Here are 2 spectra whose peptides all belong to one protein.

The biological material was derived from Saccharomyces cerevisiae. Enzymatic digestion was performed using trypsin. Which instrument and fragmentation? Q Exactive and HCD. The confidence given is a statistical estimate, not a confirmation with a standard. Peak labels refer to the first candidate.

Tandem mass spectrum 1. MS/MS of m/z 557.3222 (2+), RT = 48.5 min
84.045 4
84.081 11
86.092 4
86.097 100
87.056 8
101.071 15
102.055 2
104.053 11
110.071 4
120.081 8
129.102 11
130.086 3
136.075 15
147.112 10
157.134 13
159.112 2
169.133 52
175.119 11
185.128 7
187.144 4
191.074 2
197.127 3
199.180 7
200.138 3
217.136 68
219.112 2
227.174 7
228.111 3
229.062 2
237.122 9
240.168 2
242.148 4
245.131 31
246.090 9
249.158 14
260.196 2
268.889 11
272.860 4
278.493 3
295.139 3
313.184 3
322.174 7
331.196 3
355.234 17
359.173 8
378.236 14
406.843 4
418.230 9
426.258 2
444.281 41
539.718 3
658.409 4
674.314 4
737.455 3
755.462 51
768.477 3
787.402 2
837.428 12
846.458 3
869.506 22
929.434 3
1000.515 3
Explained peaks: 84.081: Imm-K-NH3, 86.097: Imm-L/I, 87.056: Imm-N, 104.053: Imm-M, 129.102: y1-H2O, 130.086: y1-NH3, 147.112: y1, 217.136: a2, 245.131: b2, 246.090: int MN, 260.196: y2, 359.173: b3, 378.236: y7 2+, 444.281: y4, 658.409: y6, 737.455: y7-H2O, 755.462: y7, 869.506: y8
Proposed sequence: LMNPTLPSLK (almost certain, 99%)

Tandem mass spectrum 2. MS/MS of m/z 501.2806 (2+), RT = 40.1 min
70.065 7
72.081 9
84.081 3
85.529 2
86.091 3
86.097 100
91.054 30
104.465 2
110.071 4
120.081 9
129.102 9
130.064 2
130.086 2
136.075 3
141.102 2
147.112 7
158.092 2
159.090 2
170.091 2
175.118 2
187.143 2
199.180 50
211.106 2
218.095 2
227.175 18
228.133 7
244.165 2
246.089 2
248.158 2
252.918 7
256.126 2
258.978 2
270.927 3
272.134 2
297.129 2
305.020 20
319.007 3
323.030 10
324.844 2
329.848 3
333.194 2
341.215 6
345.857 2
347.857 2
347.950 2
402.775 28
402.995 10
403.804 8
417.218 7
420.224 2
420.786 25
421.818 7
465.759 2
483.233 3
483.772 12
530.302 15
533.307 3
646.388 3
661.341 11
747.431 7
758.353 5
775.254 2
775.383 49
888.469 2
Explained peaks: 86.097: Imm-L/I, 158.092: y1-NH3, 175.118: y1, 199.180: a2, 218.095: int NM-CO, 227.175: b2, 228.133: int LN, 246.089: int NM, 272.134: y2-NH3, 341.215: b3, 417.218: y3, 530.302: y4, 661.341: y5, 758.353: y6-NH3, 775.383: y6, 888.469: y7
Proposed sequence: LLNMLQNR (almost certain, 99%)

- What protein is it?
  m7GpppN-mRNA hydrolase (DCP2, P53550).

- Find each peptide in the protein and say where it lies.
  LMNPTLPSLK (58-67), LLNMLQNR (934-941).

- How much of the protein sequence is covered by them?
  2% (18 of 970 residues).